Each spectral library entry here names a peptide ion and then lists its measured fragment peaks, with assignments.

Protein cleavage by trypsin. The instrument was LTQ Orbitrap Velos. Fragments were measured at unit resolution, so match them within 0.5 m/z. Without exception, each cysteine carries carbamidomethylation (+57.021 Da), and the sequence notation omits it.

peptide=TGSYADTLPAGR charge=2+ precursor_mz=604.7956
• 400.31/999 (y4)
• 401.31/215 (y4 13C)
• 444.29/81
• 462.29/156 (b5-H2O)
• 480.31/138 (b5)
• 489.89/111
• 513.35/235 (y5)
• 514.37/85 (y5 13C)
• 516.70/105
• 525.93/110 (y10^2)
• 550.54/81
• 559.43/83
• 560.43/313
• 561.40/232
• 568.52/84
• 573.52/130
• 574.49/85
• 575.60/87
• 577.39/120
• 578.46/86
• 582.51/90
• 586.48/428
• 587.47/457
• 588.49/203
• 595.18/437
• 596.03/859 (parent-H2O^2)
• 596.98/200
• 614.44/205 (y6)
• 696.34/89 (b7)
• 729.44/447 (y7)
• 730.44/170 (y7 13C)
• 773.39/106
• 791.41/317 (b8-H2O)
• 792.39/125 (b8-H2O 13C)
• 800.50/310 (y8)
• 801.49/160 (y8 13C)
• 805.69/101
• 809.42/326 (b8)
• 810.42/136 (b8 13C)
• 963.54/84 (y9)
Certainty: very high

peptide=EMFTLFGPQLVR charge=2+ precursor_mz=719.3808
• 435.24/112
• 466.18/225
• 491.20/84 (b4-H2O)
• 551.41/161
• 565.32/565
• 566.36/86
• 586.19/185
• 589.47/105 (y10^2)
• 604.25/358 (b5-H2O)
• 605.32/122 (b5-H2O 13C)
• 612.41/262 (y5)
• 613.46/103 (y5 13C)
• 622.28/286 (b5)
• 623.35/104 (b5 13C)
• 669.45/907 (y6)
• 670.42/302 (y6 13C)
• 679.40/328
• 680.35/110
• 692.64/89
• 701.47/266
• 702.53/127
• 709.19/114
• 710.21/117
• 751.34/201 (b6-H2O)
• 752.39/88 (b6-H2O 13C)
• 760.41/973
• 761.41/172
• 769.38/275 (b6)
• 770.37/104 (b6 13C)
• 816.45/999 (y7)
• 817.46/429 (y7 13C)
• 818.49/91
• 826.45/106 (b7)
• 871.10/95
• 874.42/691
• 875.44/181
• 928.07/136
• 929.56/155 (y8)
• 973.37/145
• 1030.56/103 (y9)
Certainty: high

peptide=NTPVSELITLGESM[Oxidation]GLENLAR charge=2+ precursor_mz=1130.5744
• 473.28/77 (y4)
• 602.38/134 (y5)
• 723.33/76 (b7-H2O)
• 772.45/142 (y7)
• 773.43/73 (y7 13C)
• 836.42/134 (b8-H2O)
• 837.38/135 (b8-NH3)
• 854.42/158 (b8)
• 855.44/73 (b8 13C)
• 919.40/147 (y8)
• 920.41/80 (y8 13C)
• 937.47/148 (b9-H2O)
• 938.44/100
• 955.46/79 (b9)
• 1006.43/280 (y9)
• 1007.45/134 (y9 13C)
• 1022.83/107 (y19^2)
• 1023.64/153
• 1032.52/88
• 1033.53/144
• 1050.53/360 (b10-H2O)
• 1051.48/236
• 1052.53/79
• 1068.44/182 (b10)
• 1069.57/103 (b10 13C)
• 1071.50/104
• 1108.55/72 (b11-NH3)
• 1112.68/134
• 1113.61/131
• 1192.46/999 (y11)
• 1193.49/575 (y11 13C)
• 1194.49/200
• 1305.51/195 (y12)
• 1306.54/129 (y12 13C)
• 1321.24/77
• 1322.14/72
• 1406.63/405 (y13)
• 1407.60/318 (y13 13C)
• 1408.62/130
• 1519.64/117 (y14)
Certainty: very high